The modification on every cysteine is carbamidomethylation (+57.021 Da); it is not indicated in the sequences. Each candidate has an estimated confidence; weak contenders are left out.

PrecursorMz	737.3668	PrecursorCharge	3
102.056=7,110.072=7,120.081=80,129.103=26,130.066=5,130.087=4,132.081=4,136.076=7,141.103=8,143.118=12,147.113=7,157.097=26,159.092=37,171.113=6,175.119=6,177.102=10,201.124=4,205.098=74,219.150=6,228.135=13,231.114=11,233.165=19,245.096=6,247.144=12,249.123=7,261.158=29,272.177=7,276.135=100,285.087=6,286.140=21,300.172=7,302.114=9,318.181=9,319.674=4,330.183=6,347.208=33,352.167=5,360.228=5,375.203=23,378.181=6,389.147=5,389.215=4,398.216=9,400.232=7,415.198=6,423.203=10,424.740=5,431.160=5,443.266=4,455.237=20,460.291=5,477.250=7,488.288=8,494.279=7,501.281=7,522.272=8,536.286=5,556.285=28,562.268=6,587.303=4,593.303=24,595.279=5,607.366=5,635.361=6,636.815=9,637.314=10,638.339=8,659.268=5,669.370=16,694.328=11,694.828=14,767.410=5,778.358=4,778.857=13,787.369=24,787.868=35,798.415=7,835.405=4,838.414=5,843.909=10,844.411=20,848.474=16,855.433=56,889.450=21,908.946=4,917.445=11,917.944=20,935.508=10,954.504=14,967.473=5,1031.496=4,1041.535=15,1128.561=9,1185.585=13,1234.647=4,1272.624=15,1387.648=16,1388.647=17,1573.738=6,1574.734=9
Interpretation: GVEFPM(ox)ADLDALSPIHTPQR [99%]
Calculated mass: 2209.0838 Da | Error: -2.3 ppm | Share of listed intensity explained: 20% | Bond coverage: 11 of 19 | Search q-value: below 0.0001 | Protein: TOM1-like protein 2 (TOM1L2, Q6ZVM7) | Protein's organism: Homo sapiens | Measured neutral mass: 2209.079 Da
Peak assignments:
* 102.056 = Imm-E
* 110.072 = Imm-H
* 120.081 = Imm-F
* 129.103 = a_2
* 157.097 = b_2
* 175.119 = y_1
* 286.140 = b_3
* 319.674 = y_5 2+
* 400.232 = y_3
* 415.198 = b_4-H2O
* 424.740 = y_7 2+
* 501.281 = y_4
* 638.339 = y_5
* 767.410 = y_14 2+
* 848.474 = y_7
* 889.450 = y_16 2+
* 935.508 = y_8
* 1234.647 = y_11

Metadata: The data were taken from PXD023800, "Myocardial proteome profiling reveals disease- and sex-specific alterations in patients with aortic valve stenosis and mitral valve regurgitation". Derived from Homo sapiens. Left ventricular myocardial biopsies from patients with aortic valve stenosis, mitral valve regurgitation and healthy donor hearts were profiled by label-free proteomics to find disease- and sex-specific protein changes. Individual samples were measured on an Orbitrap Fusion, and a pooled reference peptide mix from all groups was measured on a Q Exactive HF-X. The sample: run type: pooled QC; method: Q Exactive HF-X, label-free data-dependent acquisition, unfractionated. For digestion, trypsin was used. MS/MS fragmentation: HCD.